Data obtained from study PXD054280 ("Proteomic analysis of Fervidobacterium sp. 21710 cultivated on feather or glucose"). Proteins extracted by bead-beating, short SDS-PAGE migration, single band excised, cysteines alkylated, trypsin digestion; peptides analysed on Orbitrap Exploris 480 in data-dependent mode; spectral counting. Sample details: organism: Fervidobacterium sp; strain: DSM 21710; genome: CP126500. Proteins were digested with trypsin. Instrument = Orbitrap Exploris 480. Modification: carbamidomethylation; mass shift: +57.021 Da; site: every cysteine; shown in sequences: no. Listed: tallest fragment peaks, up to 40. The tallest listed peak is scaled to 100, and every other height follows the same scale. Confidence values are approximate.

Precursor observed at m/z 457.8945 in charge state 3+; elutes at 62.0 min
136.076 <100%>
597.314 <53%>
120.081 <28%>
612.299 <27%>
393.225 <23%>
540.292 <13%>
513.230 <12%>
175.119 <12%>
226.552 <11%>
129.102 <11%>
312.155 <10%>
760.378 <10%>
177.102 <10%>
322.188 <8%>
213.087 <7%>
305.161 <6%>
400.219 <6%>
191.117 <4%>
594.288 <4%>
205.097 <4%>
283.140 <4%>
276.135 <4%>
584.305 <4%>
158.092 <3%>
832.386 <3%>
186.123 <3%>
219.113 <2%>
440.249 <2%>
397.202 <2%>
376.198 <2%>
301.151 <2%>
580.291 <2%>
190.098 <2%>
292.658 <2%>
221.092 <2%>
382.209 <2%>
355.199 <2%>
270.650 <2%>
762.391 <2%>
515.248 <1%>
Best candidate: DGKPDVYGFAFR - 99%
Modifications: none
Elemental formula: C64H90N16O18
Precursor mass error: -0.2 ppm
Share of listed intensity explained: 90%
Backbone bonds with an ion: 8 of 11
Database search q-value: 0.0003
Precursor neutral mass: 1370.662 Da
Order not shown by the fragments: D1-K3, P4-D5
Peaks accounted for:
| m/z | ion |
|---|---|
| 136.076 | imm(Y) |
| 597.314 | y5 |
| 120.081 | imm(F) |
| 612.299 | b6 |
| 393.225 | y3 |
| 540.292 | y4 |
| 513.230 | b5 |
| 175.119 | y1 |
| 312.155 | int(PDV) |
| 760.378 | y6 |
| 177.102 | int(GF-CO) |
| 322.188 | y2 |
| 213.087 | int(PD) |
| 305.161 | y2-NH3 |
| 191.117 | int(FA-CO) |
| 594.288 | b6-H2O |
| 205.097 | int(GF) |
| 283.140 | b3-H2O |
| 276.135 | int(GFA) |
| 584.305 | a6 |
| 158.092 | y1-NH3 |
| 832.386 | b8 |
| 186.123 | int(GK) |
| 219.113 | int(FA) |
| 440.249 | int(KPDV) |
| 376.198 | y3-NH3 |
| 301.151 | b3 |
| 580.291 | y5-NH3 |
| 221.092 | int(YG) |
| 270.650 | y4++ |